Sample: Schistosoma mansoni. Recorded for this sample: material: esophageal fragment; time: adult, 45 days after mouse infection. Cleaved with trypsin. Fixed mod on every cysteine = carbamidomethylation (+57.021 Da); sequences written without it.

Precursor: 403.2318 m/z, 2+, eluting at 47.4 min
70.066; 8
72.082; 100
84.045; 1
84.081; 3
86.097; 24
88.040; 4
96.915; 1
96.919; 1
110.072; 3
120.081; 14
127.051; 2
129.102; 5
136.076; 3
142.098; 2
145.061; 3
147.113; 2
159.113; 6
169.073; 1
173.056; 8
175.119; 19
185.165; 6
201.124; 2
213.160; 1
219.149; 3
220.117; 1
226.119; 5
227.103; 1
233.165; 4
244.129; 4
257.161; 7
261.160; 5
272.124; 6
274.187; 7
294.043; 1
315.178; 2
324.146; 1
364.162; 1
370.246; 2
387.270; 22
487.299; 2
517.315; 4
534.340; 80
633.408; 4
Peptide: DGVFLVR - 0.99
Formula: C37H60N10O10
Precursor error: -0.4 ppm
Explained intensity: 85%
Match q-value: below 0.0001
Residues the ladder does not order: D1-G2
Explained peaks:
72.082,Imm-V
534.340,y4+
86.097,Imm-L/I
387.270,y3+
175.119,y1+
120.081,Imm-F
173.056,b2+
257.161,y2-NH3+
274.187,y2+
185.165,LV-CO internal
272.124,b3+
261.160,FL internal
244.129,a3+
517.315,y4-NH3+
88.040,a1+
233.165,FL-CO internal
633.408,y5+
145.061,a2+
370.246,y3-NH3+
213.160,LV internal